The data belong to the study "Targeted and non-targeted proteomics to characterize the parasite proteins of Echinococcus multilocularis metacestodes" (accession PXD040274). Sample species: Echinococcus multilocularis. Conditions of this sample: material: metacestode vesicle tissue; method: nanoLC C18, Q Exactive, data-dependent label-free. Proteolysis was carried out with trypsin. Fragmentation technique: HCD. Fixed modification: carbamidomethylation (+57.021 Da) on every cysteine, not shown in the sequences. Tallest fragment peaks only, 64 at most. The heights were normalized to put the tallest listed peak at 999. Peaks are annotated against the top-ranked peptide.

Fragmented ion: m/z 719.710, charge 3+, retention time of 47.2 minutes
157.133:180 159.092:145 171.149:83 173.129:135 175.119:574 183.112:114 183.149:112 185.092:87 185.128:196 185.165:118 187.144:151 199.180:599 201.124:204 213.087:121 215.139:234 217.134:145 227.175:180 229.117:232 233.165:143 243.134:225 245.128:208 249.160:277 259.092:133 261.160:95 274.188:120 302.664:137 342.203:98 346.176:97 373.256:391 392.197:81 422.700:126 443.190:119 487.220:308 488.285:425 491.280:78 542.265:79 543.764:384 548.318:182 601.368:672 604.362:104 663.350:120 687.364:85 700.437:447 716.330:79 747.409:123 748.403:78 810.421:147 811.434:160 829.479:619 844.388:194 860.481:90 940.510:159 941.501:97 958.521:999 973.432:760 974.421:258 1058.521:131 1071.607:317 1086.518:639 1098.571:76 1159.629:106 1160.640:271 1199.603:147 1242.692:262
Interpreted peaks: 175.119 [y1 +R], 274.188 [y2 +V], 373.256 [y3 +V], 488.285 [y4 +D], 601.368 [y5 +L], 700.437 [y6 +V], 829.479 [y7 +E], 958.521 [y8 +E], 1071.607 [y9 +I], 716.330 [b6], 844.388 [b8 +GA], 422.700 [b8++], 973.432 [b9 +E], 487.220 [b9++], 1086.518 [b10 +L], 543.764 [b10++], 1199.603 [b11 +I], 342.203 [y6-NH3++], 940.510 [y8-H2O], 941.501 [y8-NH3], 1058.521 [a10], 199.180 [LI-CO internal], 201.124 [EV-CO internal], 215.139 [EL-CO internal], 227.175 [LI internal], 229.117 [EV internal], 243.134 [EL internal], 259.092 [EE internal]
Best match: KGHYTEGAELIEEVLDVVR - confident
PTMs: none; Theoretical neutral mass: 2156.1113 Da; Bonds covered: 12 of 18; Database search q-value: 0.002; Protein match: Tubulin beta-3 chain (TUB-3, Q9NFZ5); Species: Echinococcus multilocularis; Residues whose order the peaks leave open: K1-E6, G7-A8